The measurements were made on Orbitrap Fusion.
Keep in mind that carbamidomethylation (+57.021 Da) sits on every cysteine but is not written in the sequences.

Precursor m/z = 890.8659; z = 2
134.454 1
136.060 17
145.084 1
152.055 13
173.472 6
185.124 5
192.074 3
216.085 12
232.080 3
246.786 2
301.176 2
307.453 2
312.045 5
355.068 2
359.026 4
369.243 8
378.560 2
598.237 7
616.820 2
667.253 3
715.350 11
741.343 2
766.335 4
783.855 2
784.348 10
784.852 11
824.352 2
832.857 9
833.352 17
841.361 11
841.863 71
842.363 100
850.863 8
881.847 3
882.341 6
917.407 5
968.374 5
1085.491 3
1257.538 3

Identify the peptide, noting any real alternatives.
DSGR(+10)GDS(ph)VSDSGSDALR(+10)
Match confidence: confident

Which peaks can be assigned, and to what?
185.12,y1
369.24,y3
715.35,y7
917.41,y9
598.24,b6
1085.49,y11-98
1257.54,y13-98
784.35,y16-98^2+
667.25,b7-98
968.37,b10-98
841.86,precursor-98^2+
881.85,precursor-18^2+
882.34,precursor-17^2+
784.85,y16-98^2+ isotope
842.36,precursor-98^2+ isotope

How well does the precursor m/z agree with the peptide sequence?
The theoretical m/z is 890.8661, which gives an error of -0.2 ppm.

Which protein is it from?
Programmed cell death protein 4 (PDCD4, Q53EL6), residues 70 to 86.

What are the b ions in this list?
b6.

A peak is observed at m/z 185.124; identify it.
The peak at m/z 185.124 is the ion y1, which here means the last residue (R), charge 1+.